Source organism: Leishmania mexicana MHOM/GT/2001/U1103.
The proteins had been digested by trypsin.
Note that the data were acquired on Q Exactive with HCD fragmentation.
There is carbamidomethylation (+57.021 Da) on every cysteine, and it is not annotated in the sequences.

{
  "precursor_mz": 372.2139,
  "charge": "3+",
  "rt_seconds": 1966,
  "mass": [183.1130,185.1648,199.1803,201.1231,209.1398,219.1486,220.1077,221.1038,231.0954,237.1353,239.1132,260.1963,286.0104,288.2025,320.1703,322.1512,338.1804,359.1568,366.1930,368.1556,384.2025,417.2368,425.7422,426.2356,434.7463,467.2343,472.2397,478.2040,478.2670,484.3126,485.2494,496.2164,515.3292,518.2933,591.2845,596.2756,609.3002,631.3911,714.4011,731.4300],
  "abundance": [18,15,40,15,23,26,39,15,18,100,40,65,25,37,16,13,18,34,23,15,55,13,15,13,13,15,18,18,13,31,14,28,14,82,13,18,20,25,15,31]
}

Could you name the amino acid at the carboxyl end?
K (lysine).

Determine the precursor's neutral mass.
The neutral mass is 1113.620 Da, from (m/z − 1.00728) × 3.

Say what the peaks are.
y2+ (260.1963), y6+ (731.4300), y7++ (434.7463), b3+ (384.2025), b4+ (485.2494), y4-NH3+ (484.3126), y6-NH3+ (714.4011), y7-H2O++ (425.7422), y7-NH3++ (426.2356), b3-H2O+ (366.1930), b4-H2O+ (467.2343), b5-H2O+ (596.2756), a2+ (219.1486), internal-VHT-H2O (320.1703), internal-VHT (338.1804), internal-TEQ (359.1568), internal-HTE (368.1556), internal-TEQL (472.2397), internal-HTEQ (496.2164)

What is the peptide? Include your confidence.
FVHTEQLLK
Estimated confidence: almost certain

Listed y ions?
y2, y6 and y7.

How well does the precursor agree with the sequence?
From the calculated m/z, 372.2134, an error of +1.5 ppm follows.

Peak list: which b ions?
b3 and b4.

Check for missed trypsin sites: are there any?
No missed sites.